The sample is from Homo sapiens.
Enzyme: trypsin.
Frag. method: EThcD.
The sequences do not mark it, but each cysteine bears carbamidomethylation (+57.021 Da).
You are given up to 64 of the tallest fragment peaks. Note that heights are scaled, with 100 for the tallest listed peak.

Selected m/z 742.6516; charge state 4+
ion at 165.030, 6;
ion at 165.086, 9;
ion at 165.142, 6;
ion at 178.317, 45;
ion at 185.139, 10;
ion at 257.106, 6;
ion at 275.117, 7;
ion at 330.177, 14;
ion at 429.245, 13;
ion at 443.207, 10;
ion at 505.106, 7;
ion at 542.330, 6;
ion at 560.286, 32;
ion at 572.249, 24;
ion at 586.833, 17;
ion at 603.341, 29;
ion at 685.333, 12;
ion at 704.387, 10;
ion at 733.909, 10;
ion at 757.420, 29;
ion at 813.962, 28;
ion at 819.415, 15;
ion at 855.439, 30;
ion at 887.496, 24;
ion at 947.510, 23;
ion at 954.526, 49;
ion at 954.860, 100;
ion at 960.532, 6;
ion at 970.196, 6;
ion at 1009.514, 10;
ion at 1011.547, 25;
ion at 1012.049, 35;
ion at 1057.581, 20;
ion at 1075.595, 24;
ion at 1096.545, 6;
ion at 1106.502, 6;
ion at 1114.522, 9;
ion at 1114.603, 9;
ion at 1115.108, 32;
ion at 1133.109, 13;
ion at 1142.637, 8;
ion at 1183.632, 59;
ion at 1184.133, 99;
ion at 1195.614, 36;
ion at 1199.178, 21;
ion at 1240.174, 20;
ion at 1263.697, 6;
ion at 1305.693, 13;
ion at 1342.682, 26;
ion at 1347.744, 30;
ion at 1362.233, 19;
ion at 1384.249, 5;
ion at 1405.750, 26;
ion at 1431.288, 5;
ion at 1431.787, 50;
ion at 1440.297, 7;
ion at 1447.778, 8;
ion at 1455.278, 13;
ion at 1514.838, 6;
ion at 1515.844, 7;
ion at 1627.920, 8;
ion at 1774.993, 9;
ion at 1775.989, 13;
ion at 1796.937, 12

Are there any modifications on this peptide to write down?
No modification to report.

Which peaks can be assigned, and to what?
y11+++ = 429.25, z5 = 603.34, z6 +T = 704.39, z7 +D = 819.42, z8 +K = 947.51, z10++ +KP = 586.83, z13++ +FPP = 757.42, z14++ +L = 813.96, z15++ +F = 887.50, z19++ = 1057.58, z21++ +LG = 1142.64, z22++ +L = 1199.18, z23++ +E = 1263.70, z25++ +AP = 1347.74, c2 +CP = 275.12, c4 +AP = 443.21, c5 +E = 572.25, c6 +L = 685.33, c8 +LG = 855.44, c10 +GP = 1009.51, c11 +S = 1096.55, c12 +V = 1195.61, c13 +F = 1342.68, c17 = 1796.94, c19++ +KP = 1011.55, c20++ +K = 1075.60, c21++ +D = 1133.11, c22++ +T = 1183.63, c23++ +L = 1240.17, c24++ +M = 1305.69, c25++ +I = 1362.23, c26++ +S = 1405.75, z13+H = 1514.84, z14+H = 1627.92, z15+H = 1774.99, c19++ M+1 = 1012.05, c22++ M+1 = 1184.13, z13+H M+1 = 1515.84, z15+H M+1 = 1775.99

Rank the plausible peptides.
  CPAPELLGGPSVFLFPPKPKDTLMISR (confidence 0.99)